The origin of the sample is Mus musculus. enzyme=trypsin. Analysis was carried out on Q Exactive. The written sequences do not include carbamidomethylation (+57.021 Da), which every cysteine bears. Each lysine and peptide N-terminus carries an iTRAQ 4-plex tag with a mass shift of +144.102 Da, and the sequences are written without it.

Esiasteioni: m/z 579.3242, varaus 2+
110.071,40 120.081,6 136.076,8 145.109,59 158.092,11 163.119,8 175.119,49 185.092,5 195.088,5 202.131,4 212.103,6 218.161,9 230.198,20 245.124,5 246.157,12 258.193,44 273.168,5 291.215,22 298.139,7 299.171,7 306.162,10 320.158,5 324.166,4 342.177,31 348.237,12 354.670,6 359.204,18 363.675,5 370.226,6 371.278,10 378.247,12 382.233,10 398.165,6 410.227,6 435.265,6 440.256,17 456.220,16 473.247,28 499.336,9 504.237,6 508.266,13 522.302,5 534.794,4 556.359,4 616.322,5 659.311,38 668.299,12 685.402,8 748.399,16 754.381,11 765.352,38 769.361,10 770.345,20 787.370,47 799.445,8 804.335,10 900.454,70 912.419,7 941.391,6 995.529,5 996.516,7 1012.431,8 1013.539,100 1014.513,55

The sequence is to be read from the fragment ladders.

Precursor m/z 579.3242, charge 2+, neutral mass 1156.634 Da.

Take water plus a proton (19.018) as the start and read the y series from the C-terminus:
y1 175.119: +156.101 = R
y3 359.204: +184.085 = possibly P + S
y4 473.247: +114.043 = N
y 659.311: +186.064 = possibly W, or A + D, or E + G
y 787.370: +128.059 = Q
y 900.454: +113.084 = L/I
Whole peptide (MH+) minus the last y ion: 257.19 = L/I with the terminal +144.10

b series, N-terminal residue first, counted from a proton (1.007):
b1 258.193: +257.186 = L/I with the terminal +144.10
b2 371.278: +113.085 = L/I
b3 499.336: +128.058 = Q
b4 556.359: +57.023 = G
b5 685.402: +129.043 = E
b6 799.445: +114.043 = N
MH+ less water exceeds the last b ion by 340.19, corresponding to a gap, left open

From these steps alone: LLQGEN(184.085 Da)R. Leu and Ile weigh the same, so both are written L.

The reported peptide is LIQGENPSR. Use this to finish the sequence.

184.085 Da is PS, whose residues add up to 184.085.
The whole peptide comes to 1156.632 Da, against 1156.634 measured.

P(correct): 0.99
Ions assigned:
- 145.11: intact tag
- 158.09: y1-NH3
- 175.12: y1
- 185.09: int(PS)
- 212.10: int(NP)
- 230.20: a1
- 245.12: y2-NH3
- 258.19: b1
- 299.17: int(IQG)
- 342.18: y3-NH3
- 359.20: y3
- 371.28: b2
- 398.17: int(GENP)
- 456.22: y4-NH3
- 473.25: y4
- 499.34: b3
- 556.36: b4
- 659.31: y6
- 685.40: b5
- 769.36: y7-H2O
- 770.35: y7-NH3
- 787.37: y7
- 799.45: b6
- 900.45: y8